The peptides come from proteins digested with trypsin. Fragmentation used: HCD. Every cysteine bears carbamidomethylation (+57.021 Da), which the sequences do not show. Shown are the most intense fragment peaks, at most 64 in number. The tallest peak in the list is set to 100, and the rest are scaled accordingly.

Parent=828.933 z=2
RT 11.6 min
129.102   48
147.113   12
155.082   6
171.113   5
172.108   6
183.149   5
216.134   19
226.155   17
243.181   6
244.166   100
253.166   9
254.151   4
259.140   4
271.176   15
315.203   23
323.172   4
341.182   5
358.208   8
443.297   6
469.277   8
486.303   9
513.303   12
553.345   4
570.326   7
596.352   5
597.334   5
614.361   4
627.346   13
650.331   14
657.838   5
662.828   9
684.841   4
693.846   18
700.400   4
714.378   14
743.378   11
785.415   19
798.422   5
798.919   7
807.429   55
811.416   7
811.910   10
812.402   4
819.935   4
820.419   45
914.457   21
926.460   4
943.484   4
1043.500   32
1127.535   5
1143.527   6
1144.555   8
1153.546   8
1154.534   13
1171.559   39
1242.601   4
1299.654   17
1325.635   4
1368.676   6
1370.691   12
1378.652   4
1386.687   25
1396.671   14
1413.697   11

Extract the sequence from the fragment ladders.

The precursor appears at m/z 828.933 with charge 2+; its neutral mass is 1655.851 Da.

In the y series, reading runs from the C-terminus and begins at water plus a proton (19.018):
y1 147.113: +128.095 = K
y2 244.166: +97.053 = P
y3 315.203: +71.037 = A
y5 513.303: +198.100 = a gap (could be P + T, in either order)
y6 570.326: +57.023 = G
y7 627.346: +57.020 = G
y8 714.378: +87.032 = S
y9 785.415: +71.037 = A
y10 914.457: +129.042 = E
y11 1043.500: +129.043 = E
y12 1171.559: +128.059 = Q
y13 1299.654: +128.095 = K
y14 1386.687: +87.033 = S
Between the last y ion and the whole peptide (MH+): 270.17 = an unresolved gap

The b ions, taken from the N-terminus, build up from a proton (1.007):
b1 172.108: +171.101 = K with the terminal +43.01
b2 271.176: +99.068 = V
b3 358.208: +87.032 = S
b4 486.303: +128.095 = K
b5 614.361: +128.058 = Q
b? 943.484: +329.123 = an unresolved gap
b? 1144.555: +201.071 = a gap (could be N + S, in either order)
b? 1413.697: +269.142 = an unresolved gap
Delta (MH+ - H2O - last b): 225.15 = a gap (could be K + P, in either order)

Sequence with mass gaps: (carb)-KVSKQEEASGG<198.100>APK.

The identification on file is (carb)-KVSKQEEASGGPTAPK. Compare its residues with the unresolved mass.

198.100 = PT (calculated 198.100)
The peptide's calculated mass is 1655.848 Da.

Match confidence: secure
Fragment annotation:
147.113	y1+
244.166	y2+
315.203	y3+
513.303	y5+
570.326	y6+
627.346	y7+
714.378	y8+
785.415	y9+
914.457	y10+
1043.500	y11+
1171.559	y12+
1299.654	y13+
650.331	y13++
1386.687	y14+
693.846	y14++
743.378	y15++
172.108	b1+
271.176	b2+
358.208	b3+
486.303	b4+
614.361	b5+
943.484	b8+
1144.555	b11+
1413.697	b14+
129.102	y1-H2O+
226.155	y2-H2O+
1153.546	y12-H2O+
1154.534	y12-NH3+
1368.676	y14-H2O+
684.841	y14-H2O++
253.166	b2-H2O+
254.151	b2-NH3+
341.182	b3-NH3+
469.277	b4-NH3+
596.352	b5-H2O+
597.334	b5-NH3+
926.460	b8-NH3+
1127.535	b11-NH3+
1325.635	b13-NH3+
662.828	b13-H2O++
1396.671	b14-NH3+
243.181	a2+
820.419	precursor-NH3++
155.082	int GP
216.134	int SK